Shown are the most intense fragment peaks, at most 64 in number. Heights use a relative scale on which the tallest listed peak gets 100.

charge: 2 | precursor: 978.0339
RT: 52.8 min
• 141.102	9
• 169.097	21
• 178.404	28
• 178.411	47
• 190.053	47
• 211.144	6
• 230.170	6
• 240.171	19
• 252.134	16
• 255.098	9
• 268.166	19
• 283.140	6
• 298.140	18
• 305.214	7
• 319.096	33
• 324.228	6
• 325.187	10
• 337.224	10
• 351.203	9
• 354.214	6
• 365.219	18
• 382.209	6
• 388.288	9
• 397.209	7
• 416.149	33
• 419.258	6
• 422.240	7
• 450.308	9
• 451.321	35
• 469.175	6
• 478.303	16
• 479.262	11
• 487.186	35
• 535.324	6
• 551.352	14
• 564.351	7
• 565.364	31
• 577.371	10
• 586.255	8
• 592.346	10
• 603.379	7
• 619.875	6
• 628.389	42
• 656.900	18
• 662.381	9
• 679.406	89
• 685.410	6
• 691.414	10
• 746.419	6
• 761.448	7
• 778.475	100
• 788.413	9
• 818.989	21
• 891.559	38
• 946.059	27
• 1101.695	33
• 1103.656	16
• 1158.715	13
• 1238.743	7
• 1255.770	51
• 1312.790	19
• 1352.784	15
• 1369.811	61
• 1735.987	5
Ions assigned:
141.102	internal PA-CO
169.097	internal PA
190.053	b1
211.144	internal PL
252.134	internal PGP
255.098	b2-CH4SO
268.166	internal PAV
298.140	internal EPA
305.214	tag ion
319.096	b2
324.228	internal PLI
325.187	internal PAVG
365.219	internal PGPL
382.209	internal PAVGG
397.209	internal EPAV
416.149	b3
451.321	y1
469.175	b4-H2O
478.303	internal PGPLI
479.262	internal PAVGGP
487.186	b4
565.364	y2
577.371	internal PGPLIV
586.255	b5
619.875	y9-NH3++
628.389	y9++
656.900	y10++
662.381	y3-NH3
679.406	y3
685.410	y11++
761.448	y4-NH3
778.475	y4
818.989	y14++
891.559	y5
1101.695	y7
1158.715	y8
1238.743	y9-NH3
1255.770	y9
1312.790	y10
1352.784	y11-NH3
1369.811	y11
Sequence: (ac)-M(ox)EPAVGGPGPLIVNNK(tmtpro), probability 99%
Modified residues: acetylation on the N-terminus, oxidation on M1 and a TMTpro tag on K16; Error: +0.7 ppm; Matched intensity: 77%; Bonds covered: 14 of 15; Order not shown by the fragments: P10-L11

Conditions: The analysed material came from Homo sapiens. Experimental condition: strain: HCT116; material: cell lysate; extract: soluble fraction after 48-58 °C heat gradient; multiplexed treatments: water control, O-acetyl-ADP-ribose, ADP-ribose, nicotinamide, NAD, AMP (1 mM each). Digest: trypsin. Tandem mass spectra were obtained on Orbitrap Fusion Lumos by means of HCD fragmentation.